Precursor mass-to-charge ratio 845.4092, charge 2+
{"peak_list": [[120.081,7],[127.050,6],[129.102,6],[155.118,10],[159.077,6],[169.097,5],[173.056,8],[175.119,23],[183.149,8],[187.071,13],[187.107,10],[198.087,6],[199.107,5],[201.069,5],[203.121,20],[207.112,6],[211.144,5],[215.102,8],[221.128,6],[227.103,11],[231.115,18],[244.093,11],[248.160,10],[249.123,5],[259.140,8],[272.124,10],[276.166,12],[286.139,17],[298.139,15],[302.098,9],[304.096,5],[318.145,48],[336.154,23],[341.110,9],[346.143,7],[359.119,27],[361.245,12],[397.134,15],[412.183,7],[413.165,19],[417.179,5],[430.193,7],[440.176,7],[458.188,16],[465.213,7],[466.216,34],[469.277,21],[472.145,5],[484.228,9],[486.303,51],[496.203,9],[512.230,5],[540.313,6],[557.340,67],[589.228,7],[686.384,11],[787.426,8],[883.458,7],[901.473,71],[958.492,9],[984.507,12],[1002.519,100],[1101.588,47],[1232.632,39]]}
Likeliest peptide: GDADVMVTGGTEAPITR
Confidence: 0.99
Modifications: none
Calculated monoisotopic mass: 1688.8039 Da
Precursor mass error: -0.1 ppm
Explained intensity: 71%
Cleavages seen: 13 of 16
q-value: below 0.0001
Source protein: 3-oxoacyl-[acyl-carrier-protein] synthase 2 (fabF, A0A0B6AMI2)
Protein positions: 181-197
Precursor neutral mass: 1688.804 Da
Order not fixed by the main ion series: G1-D2, P14-I15
Fragment ions: {"internal TG": 159.077, "internal AP": 169.097, "b2": 173.056, "y1": 175.119, "internal PI-CO": 183.149, "internal DA": 187.071, "internal DV-CO": 187.107, "internal VM-CO": 203.121, "internal PI": 211.144, "internal DV": 215.102, "internal VM": 231.115, "b3": 244.093, "y2-NH3": 259.140, "y2": 276.166, "internal ADV": 286.139, "internal EAP": 298.139, "internal DAD": 302.098, "b4-H2O": 341.110, "internal DVM": 346.143, "b4": 359.119, "internal ADVM": 417.179, "a5": 430.193, "b5-H2O": 440.176, "b5": 458.188, "y4-NH3": 469.277, "y4": 486.303, "y5-NH3": 540.313, "y5": 557.340, "b6": 589.228, "y6": 686.384, "y7": 787.426, "y9-H2O": 883.458, "y9": 901.473, "y10-H2O": 984.507, "y10": 1002.519, "y11": 1101.588, "y12": 1232.632}

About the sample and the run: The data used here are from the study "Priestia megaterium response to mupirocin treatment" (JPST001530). Organism(s): Priestia megaterium NBRC 15308 = ATCC 14581. Recorded for this sample: strain: NBRC 15308 (ATCC 14581). Proteolysis: trypsin. Instrument of acquisition: Q Exactive.